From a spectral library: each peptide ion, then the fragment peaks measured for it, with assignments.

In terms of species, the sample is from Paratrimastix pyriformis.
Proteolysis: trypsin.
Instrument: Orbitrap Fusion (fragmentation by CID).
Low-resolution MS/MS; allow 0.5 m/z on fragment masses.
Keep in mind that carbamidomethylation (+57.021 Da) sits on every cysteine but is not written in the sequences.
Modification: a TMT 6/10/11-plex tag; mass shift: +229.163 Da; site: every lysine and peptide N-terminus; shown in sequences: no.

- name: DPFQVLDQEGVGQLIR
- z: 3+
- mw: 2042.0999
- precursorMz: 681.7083
288.3, 187 (y2)
289.2, 29
345.3, 34 (b1)
359.4, 56
373.2, 34
401.3, 162 (y3)
402.3, 31 (y3 isotope)
408.9, 213 (b5^2+)
430.1, 35
465.3, 99 (b6^2+)
465.9, 48
491.5, 29
498.5, 41
523.2, 36
529.3, 119 (y4)
530.3, 61
543.3, 29
557.9, 37 (y10^2+)
569.5, 28
582.0, 36
585.6, 34
586.4, 480 (y5)
587.3, 177 (y5 isotope)
589.3, 62 (b3)
590.7, 74
605.7, 27
634.1, 50
642.7, 98
646.2, 53
647.3, 35
651.2, 227
651.8, 387 (b9^2+)
664.3, 45
670.3, 60
671.1, 29
690.7, 27
691.4, 27
715.7, 39
717.3, 156 (b4)
718.4, 58 (b4 isotope)
720.7, 50
729.7, 474 (b11^2+)
742.5, 291 (y7)
743.5, 134 (y7 isotope)
757.7, 61
758.3, 109 (b12^2+)
816.4, 224 (b5)
817.5, 105 (b5 isotope)
822.4, 86
871.6, 82 (y8)
872.6, 45 (y8 isotope)
878.8, 999 (b14^2+)
880.0, 32
926.7, 31
929.5, 159 (b6)
930.6, 125
935.4, 868 (b15^2+)
937.1, 53
999.5, 28 (y9)
1000.8, 36
1044.5, 64 (b7)
1045.7, 56
1114.6, 59 (y10)
1115.7, 44 (y10 isotope)
Chance of being right: 99%

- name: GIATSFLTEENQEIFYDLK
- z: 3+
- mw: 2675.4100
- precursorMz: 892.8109
372.3, 43 (a2)
376.3, 207 (y1)
377.2, 62 (y1 isotope)
471.4, 40
489.4, 131 (y2)
490.4, 26 (y2 isotope)
501.4, 34
539.2, 24
566.4, 50 (b9-18^2+)
572.3, 49 (b4)
586.4, 34 (y3-18)
604.4, 330 (y3)
605.6, 55
659.3, 54 (b5)
731.6, 27
752.4, 33
761.1, 263 (b12^2+)
767.5, 327 (y4)
768.6, 83 (y4 isotope)
806.4, 69 (b6)
807.4, 50
808.6, 53
817.0, 191
825.8, 999 (b13^2+)
844.5, 28
859.6, 25
871.2, 31
873.3, 97
874.1, 98
875.5, 50
879.5, 39 (y12^2+)
881.7, 277
882.6, 224
883.6, 27
884.3, 28
914.6, 437 (y5)
915.6, 245 (y5 isotope)
916.9, 30
919.6, 172 (b7)
920.7, 64 (b7 isotope)
947.3, 56
956.0, 402 (b15^2+)
957.4, 25
1020.6, 84 (b8)
1021.5, 47 (b8 isotope)
1027.7, 183 (y6)
1028.8, 147 (y6 isotope)
1037.5, 205 (b16^2+)
1038.3, 35
1039.4, 42
1040.5, 27
1086.1, 26
1086.8, 33
1095.0, 116
1149.7, 115 (b9)
1151.0, 186 (b18^2+)
1151.9, 196
1156.7, 94 (y7)
1157.7, 74 (y7 isotope)
1278.8, 89 (b10)
1279.8, 90 (b10 isotope)
1393.0, 56
1651.0, 27
1764.1, 33
Chance of being right: 99%

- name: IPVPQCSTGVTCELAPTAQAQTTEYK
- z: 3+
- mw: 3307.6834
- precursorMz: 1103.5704
343.3, 116 (b1)
376.3, 144 (y1)
539.4, 999 (y2 or b3)
540.4, 299
541.5, 51
635.2, 93 (y9^2+ or b10^2+)
668.4, 91 (y3)
685.8, 65
724.9, 126
725.8, 64
734.3, 805 (y11^2+)
764.5, 53 (b5)
769.3, 179
770.2, 201
870.4, 57 (y5)
887.2, 133
921.8, 101
922.6, 352
925.0, 67
998.6, 161 (y6)
999.5, 84 (y6 isotope)
1021.5, 152
1069.6, 145 (y7)
1070.6, 108
1091.8, 74
1092.5, 54
1120.6, 58 (b19^2+)
1156.3, 137 (b20^2+)
1157.1, 196
1197.7, 145 (y8)
1198.7, 119 (y8 isotope)
1199.6, 55
1233.6, 96
1234.6, 88
1235.5, 52
1268.8, 237 (b10 or y9)
1269.8, 244
1271.1, 206
1272.0, 74
1304.7, 211
1305.6, 185
1306.6, 78
1369.8, 78
1370.8, 87
1377.2, 70
1386.6, 258
1448.9, 63 (y11-18)
1449.9, 96 (y11-17)
1466.8, 665 (y11)
1467.9, 953
1468.9, 227
1469.8, 78
1484.6, 68
1500.8, 51
1501.7, 81
1537.9, 100 (y12)
1538.9, 122
1771.9, 59 (b14)
1772.9, 113
1773.9, 58
1843.0, 230 (b15)
1844.0, 391
1845.0, 230
1845.9, 76
Chance of being right: 99%

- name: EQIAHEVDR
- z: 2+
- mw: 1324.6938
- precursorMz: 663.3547
230.3, 76
331.4, 53 (a1)
359.2, 220 (b1)
389.3, 260 (y3)
390.8, 26
404.8, 122 (b5^2+)
459.2, 55 (a2)
460.7, 30
469.3, 350 (b2-18 or b6^2+)
487.3, 249 (b2)
504.9, 32
518.3, 98 (y4)
518.9, 128 (b7^2+)
563.9, 29
567.4, 59
572.3, 90 (a3)
576.3, 246 (b8^2+)
584.1, 36
584.7, 94
586.3, 69
595.4, 34
599.6, 36
600.4, 274 (b3)
606.6, 40
609.9, 56
615.6, 25
624.3, 92
625.1, 31
631.4, 101
633.3, 318
641.7, 31
642.7, 35
645.6, 59
646.7, 31
654.4, 676 (precursor-18^2+)
655.3, 313
656.5, 29
671.4, 257 (b4)
726.3, 229 (y6)
727.3, 33 (y6 isotope)
780.6, 54
808.5, 165 (b5)
809.6, 30 (b5 isotope)
839.5, 130 (y7)
870.4, 27
879.6, 41
880.5, 25
909.5, 42 (a6)
937.6, 311 (b6)
939.0, 25
950.5, 68 (y8-17)
967.6, 279 (y8)
993.5, 28
1036.8, 66
1096.6, 57
1150.7, 55
1151.7, 999 (b8)
1152.9, 66 (b8 isotope)
1153.7, 47
1167.7, 338
1168.7, 319
1169.6, 68
1170.8, 60
1171.8, 236
Chance of being right: 99%